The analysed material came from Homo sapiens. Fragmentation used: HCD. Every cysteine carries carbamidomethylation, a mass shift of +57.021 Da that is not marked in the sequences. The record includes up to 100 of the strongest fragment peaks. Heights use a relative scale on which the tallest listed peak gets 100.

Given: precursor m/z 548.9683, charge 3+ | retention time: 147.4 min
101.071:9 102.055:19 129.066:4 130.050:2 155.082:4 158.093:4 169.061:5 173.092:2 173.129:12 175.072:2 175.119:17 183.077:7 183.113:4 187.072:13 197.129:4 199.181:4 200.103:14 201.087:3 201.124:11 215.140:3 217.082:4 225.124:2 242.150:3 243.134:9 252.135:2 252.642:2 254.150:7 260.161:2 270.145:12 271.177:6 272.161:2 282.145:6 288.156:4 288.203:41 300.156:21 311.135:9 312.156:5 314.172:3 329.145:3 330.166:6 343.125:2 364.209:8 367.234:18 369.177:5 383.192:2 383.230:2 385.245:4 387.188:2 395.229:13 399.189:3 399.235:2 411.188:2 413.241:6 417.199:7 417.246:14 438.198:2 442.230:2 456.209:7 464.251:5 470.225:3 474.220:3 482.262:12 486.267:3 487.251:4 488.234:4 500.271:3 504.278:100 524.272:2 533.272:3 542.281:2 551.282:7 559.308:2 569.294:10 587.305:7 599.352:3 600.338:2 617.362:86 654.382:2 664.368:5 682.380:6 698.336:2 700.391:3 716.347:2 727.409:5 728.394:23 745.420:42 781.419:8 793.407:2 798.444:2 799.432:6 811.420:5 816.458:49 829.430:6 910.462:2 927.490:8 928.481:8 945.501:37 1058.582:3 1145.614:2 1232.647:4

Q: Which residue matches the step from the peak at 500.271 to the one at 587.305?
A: Difference 87.034, in line with serine (S) (residue mass 87.032).

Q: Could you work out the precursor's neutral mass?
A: Subtract 1.00728 from the m/z and multiply the result by 3: 1643.883 Da.

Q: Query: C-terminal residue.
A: The residue is arginine (R).

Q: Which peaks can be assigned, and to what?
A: y1 at 175.12; y2 at 288.20; y3 at 417.25; y4 at 504.28; y4^2 at 252.64; y5 at 617.36; y6 at 745.42; y7 at 816.46; y8 at 945.50; y9 at 1058.58; y10 at 1145.61; y11 at 1232.65; b2 at 187.07; b3 at 300.16; b4 at 413.24; b5 at 500.27; b6 at 587.31; b7 at 700.39; b8 at 829.43; y1-NH3 at 158.09; y2-NH3 at 271.18; y3-H2O at 399.24; y4-H2O at 486.27; y4-NH3 at 487.25; y5-H2O at 599.35; y5-NH3 at 600.34; y6-H2O at 727.41; y6-NH3 at 728.39; y6-H2O^2 at 364.21; y7-H2O at 798.44; y7-NH3 at 799.43; y8-H2O at 927.49; y8-NH3 at 928.48; y8-H2O^2 at 464.25; y12-H2O^2 at 664.37; b2-H2O at 169.06; b3-H2O at 282.15; b4-H2O at 395.23; b5-H2O at 482.26; b6-H2O at 569.29; b7-H2O at 682.38; b8-H2O at 811.42; a1 at 102.06; a3 at 272.16; a4 at 385.25; a6 at 559.31; int. EA-CO at 173.09; int. IS-CO at 173.13; int. SS at 175.07; int. EA-H2O at 183.08; int. IS-H2O at 183.11; int. AQ at 200.10; int. EA at 201.09; int. IS at 201.12; int. IE-CO at 215.14; int. SE at 217.08; int. IE-H2O at 225.12; int. QL at 242.15; int. IE at 243.13; int. ISS-H2O at 270.15; int. ISS at 288.16; int. EAQ-H2O at 311.14; int. SIE-H2O at 312.16; int. IEA at 314.17; int. EAQ at 329.15; int. SIE at 330.17; int. SSIE at 417.20; int. IEAQ at 442.23; Q immonium at 101.07

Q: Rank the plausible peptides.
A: Q(+0.98)GLISSIEAQLSELR (very strong)

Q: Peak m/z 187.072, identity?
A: The m/z 187.072 peak is b2, meaning the first 2 residues (QG), charge 1+.